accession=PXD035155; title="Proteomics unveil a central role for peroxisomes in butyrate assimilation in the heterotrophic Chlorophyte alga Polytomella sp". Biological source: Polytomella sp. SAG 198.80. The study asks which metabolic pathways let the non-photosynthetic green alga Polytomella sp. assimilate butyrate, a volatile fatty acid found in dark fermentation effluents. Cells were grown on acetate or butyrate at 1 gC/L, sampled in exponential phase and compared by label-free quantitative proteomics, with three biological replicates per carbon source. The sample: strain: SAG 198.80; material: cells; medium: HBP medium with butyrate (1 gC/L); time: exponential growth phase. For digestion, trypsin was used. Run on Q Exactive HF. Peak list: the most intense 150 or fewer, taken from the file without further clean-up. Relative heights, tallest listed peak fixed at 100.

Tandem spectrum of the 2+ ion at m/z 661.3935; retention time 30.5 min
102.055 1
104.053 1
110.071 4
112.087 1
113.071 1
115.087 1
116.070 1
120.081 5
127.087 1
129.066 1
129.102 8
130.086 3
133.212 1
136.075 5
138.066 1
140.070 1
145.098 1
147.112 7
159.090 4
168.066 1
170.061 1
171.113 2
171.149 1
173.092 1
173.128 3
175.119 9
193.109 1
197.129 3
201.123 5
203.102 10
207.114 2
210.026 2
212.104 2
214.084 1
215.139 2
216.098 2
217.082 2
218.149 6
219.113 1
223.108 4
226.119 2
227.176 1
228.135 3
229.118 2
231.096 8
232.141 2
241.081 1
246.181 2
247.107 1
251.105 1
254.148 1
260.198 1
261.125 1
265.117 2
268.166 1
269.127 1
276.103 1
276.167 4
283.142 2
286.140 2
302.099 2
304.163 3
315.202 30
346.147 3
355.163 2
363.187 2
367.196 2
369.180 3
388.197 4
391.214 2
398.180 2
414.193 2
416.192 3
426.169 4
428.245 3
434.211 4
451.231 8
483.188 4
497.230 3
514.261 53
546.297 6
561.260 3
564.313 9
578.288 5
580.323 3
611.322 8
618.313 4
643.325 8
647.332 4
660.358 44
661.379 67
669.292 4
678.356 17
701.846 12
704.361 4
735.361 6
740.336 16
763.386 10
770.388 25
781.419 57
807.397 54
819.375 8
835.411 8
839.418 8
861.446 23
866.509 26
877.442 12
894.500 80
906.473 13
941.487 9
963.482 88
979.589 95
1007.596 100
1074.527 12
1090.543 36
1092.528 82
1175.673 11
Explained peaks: 1007.596 (b9), 979.589 (a9), 894.500 (b8), 781.419 (b7), 514.261 (b4), 315.202 (y3), 866.509 (a8), 1175.673 (b11), 129.102 (y1-H2O), 147.112 (y1), 218.149 (y2), 201.123 (y2-NH3), 497.230 (b4-NH3), 130.086 (y1-NH3), 391.214 (b7++), 102.055 (Imm-E), 268.166 (int. PIG), 112.087 (Imm-R-NH3)
First choice: RIEDPIGLLPAK, probability 99%
Modifications: none | Elemental formula: C60H104N16O17 | Calculated mass: 1320.7765 Da | Neutral mass: 1320.772 Da
Looks chimeric with: TEEGVENLFER, 2+, precursor 661.81. Ions: 175.119 (y1), 231.096 (b2), 304.163 (y2), 451.231 (y3), 564.313 (y4), 678.356 (y5), 807.397 (y6), 963.482 (y8), 1092.528 (y9)